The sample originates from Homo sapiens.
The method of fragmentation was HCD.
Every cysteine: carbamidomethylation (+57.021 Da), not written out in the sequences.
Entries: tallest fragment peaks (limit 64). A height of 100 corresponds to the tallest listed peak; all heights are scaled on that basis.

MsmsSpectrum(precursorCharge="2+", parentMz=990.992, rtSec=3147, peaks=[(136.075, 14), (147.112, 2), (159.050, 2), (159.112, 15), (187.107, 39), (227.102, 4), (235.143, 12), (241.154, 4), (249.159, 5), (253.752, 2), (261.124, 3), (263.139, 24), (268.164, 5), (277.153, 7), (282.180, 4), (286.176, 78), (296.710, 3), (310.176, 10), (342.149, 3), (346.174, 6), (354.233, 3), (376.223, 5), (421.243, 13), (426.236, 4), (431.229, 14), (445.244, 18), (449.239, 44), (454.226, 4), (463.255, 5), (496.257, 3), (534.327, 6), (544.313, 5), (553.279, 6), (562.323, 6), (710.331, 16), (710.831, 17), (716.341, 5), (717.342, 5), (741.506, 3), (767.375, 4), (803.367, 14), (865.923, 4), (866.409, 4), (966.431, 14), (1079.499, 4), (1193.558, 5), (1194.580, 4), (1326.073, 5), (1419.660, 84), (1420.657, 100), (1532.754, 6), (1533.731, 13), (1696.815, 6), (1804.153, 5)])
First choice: SVVYLPENLYSYGWYK
P(correct): 0.99
Modifications: none
Backbone bonds with an ion: 12 of 15
Species: Homo sapiens
Peak identities:
147.112: y_1
310.176: y_2
496.257: y_3
553.279: y_4
716.341: y_5
803.367: y_6
966.431: y_7
1193.558: y_9
1419.660: y_11
710.331: y_11^2+
1532.754: y_12
187.107: b_2
286.176: b_3
449.239: b_4
562.323: b_5
268.164: b_3-H2O
431.229: b_4-H2O
544.313: b_5-H2O
159.112: a_2
421.243: a_4
534.327: a_5
227.102: int(PE)
235.143: int(VY-CO)
249.159: int(YL-CO)
263.139: int(VY)
277.153: int(YL)
376.223: int(VYL)
454.226: int(LPEN)
136.075: Y immonium
710.831: y_11^2+ M+1
1420.657: y_11 M+1